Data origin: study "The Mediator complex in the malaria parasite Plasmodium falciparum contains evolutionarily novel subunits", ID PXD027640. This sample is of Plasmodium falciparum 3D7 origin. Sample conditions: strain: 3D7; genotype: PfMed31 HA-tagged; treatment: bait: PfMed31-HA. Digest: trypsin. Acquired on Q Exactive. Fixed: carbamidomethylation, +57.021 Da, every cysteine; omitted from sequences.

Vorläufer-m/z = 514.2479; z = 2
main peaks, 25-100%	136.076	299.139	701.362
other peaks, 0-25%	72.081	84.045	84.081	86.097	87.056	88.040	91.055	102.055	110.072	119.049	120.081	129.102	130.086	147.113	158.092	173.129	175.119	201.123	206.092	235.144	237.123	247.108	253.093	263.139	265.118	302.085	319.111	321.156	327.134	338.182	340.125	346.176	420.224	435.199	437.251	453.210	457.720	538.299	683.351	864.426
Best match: YYYTVYR - 0.99
Monoisotopic mass: 1026.4811 Da; Bond coverage: 6 of 6; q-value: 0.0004; Source protein: Plasmepsin IX (PMIX, Q8ILG2); Species: Plasmodium falciparum; Neutral mass: 1026.481 Da
Labelled peaks: 175.12 y_1, 338.18 y_2, 437.25 y_3, 538.30 y_4, 701.36 y_5, 864.43 y_6, 327.13 b_2, 158.09 y_1-NH3, 321.16 y_2-NH3, 420.22 y_3-NH3, 683.35 y_5-H2O, 299.14 a_2, 173.13 internal-TV-CO, 201.12 internal-TV, 235.14 internal-VY-CO, 237.12 internal-YT-CO, 247.11 internal-YT-H2O, 263.14 internal-VY, 265.12 internal-YT, 72.08 imm. V, 136.08 imm. Y